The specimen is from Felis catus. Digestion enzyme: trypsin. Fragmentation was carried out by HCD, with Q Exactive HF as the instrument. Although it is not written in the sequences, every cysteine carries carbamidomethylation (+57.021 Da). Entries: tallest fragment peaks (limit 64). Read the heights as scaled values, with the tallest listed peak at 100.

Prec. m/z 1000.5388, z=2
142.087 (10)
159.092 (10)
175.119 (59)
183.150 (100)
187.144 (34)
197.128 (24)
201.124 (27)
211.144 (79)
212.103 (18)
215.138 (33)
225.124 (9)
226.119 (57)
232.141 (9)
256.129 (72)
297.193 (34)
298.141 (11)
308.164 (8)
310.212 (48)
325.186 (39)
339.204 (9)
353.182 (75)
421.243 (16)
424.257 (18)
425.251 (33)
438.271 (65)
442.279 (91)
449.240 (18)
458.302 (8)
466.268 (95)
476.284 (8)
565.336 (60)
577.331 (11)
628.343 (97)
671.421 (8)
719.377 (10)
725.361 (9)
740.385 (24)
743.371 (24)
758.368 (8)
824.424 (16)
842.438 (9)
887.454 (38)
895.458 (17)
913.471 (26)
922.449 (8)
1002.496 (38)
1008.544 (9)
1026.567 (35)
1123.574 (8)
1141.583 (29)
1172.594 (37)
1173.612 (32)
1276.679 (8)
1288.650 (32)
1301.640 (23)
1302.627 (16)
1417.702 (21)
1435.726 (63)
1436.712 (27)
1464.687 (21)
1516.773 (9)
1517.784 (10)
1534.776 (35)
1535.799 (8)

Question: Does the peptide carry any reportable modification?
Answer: Yes, as follows: acetylation on the N-terminus.

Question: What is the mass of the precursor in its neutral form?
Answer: (m/z − 1.00728) × 2 = 1999.063 Da.

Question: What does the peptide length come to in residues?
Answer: Residues: 18.

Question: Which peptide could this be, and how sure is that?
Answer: [Acetyl]-VNPIVFFDIAVDGEPLGR (confidence 0.99)

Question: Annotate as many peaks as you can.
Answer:
ion	m/z
b1	142.09
y1	175.12
int(PI-CO)	183.15
int(PI)	211.14
int(NP)	212.10
y2	232.14
b2	256.13
int(PIV)	310.21
a3	325.19
b3	353.18
int(NPIV)	424.26
y4-NH3	425.25
a4	438.27
y4	442.28
b4-NH3	449.24
b4	466.27
b5	565.34
y6	628.34
int(PIVFFD)	719.38
y7-H2O	725.36
y7	743.37
y8-H2O	824.42
y8	842.44
y9-H2O	895.46
y9	913.47
y10-H2O	1008.54
y10	1026.57
y11-H2O	1123.57
y11	1141.58
y12	1288.65
y13-H2O	1417.70
y13	1435.73
y14-H2O	1516.77
y14-H2O isotope	1517.78
y14	1534.78

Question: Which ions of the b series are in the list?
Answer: b1, b2, b3, b4 and b5.

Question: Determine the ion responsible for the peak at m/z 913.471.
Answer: The identity of the m/z 913.471 peak is y9: the last 9 residues (AVDGEPLGR), charge 1+.

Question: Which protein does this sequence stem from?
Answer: Peptidyl-prolyl cis-trans isomerase A (PPIA, Q8HXS3), residues 2 to 19 (shared; other genes: 1).

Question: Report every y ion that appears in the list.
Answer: y1, y2, y4, y6, y7, y8, y9, y10, y11, y12, y13 and y14.